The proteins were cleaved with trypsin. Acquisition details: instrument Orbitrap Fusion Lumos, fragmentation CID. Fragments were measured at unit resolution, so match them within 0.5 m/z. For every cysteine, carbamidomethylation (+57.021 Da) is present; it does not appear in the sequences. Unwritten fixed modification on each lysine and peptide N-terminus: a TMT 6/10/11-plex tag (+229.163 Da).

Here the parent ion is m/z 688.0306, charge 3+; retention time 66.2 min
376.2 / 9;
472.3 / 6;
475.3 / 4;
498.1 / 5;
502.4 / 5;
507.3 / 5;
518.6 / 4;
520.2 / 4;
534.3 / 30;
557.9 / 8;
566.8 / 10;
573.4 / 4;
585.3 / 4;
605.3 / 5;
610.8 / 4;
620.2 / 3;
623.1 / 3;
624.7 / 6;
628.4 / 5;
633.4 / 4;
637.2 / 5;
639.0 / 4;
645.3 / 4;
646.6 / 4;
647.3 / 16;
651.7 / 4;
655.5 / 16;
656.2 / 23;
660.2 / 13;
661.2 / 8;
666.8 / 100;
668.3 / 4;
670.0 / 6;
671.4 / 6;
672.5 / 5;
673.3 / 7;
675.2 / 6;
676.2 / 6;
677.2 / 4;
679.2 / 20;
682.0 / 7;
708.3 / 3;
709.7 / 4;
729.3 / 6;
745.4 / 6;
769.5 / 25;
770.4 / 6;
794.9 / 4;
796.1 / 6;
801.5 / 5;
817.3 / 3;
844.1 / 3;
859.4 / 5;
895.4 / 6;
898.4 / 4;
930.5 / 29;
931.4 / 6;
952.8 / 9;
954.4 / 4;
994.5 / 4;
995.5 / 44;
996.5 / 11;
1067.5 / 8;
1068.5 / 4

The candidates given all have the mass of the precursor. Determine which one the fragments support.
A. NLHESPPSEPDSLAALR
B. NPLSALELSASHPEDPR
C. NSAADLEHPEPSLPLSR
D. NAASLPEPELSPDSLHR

Candidate C: NSAADLEHPEPSLPLSR.

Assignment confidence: high, 99%
Fragment assignments:
m/z 472.3: y4+
m/z 502.4: b3+
m/z 534.3: b8++
m/z 557.9: y10-H2O++
m/z 566.8: y10++
m/z 573.4: b4+
m/z 585.3: y5+
m/z 647.3: b10++
m/z 655.5: y6-NH3+
m/z 745.4: y13++
m/z 769.5: y7+
m/z 770.4: y7+ isotope
m/z 801.5: b6+
m/z 898.4: y8+
m/z 930.5: b7+
m/z 931.4: b7+ isotope
m/z 995.5: y9+
m/z 996.5: y9+ isotope
m/z 1067.5: b8+
m/z 1068.5: b8+ isotope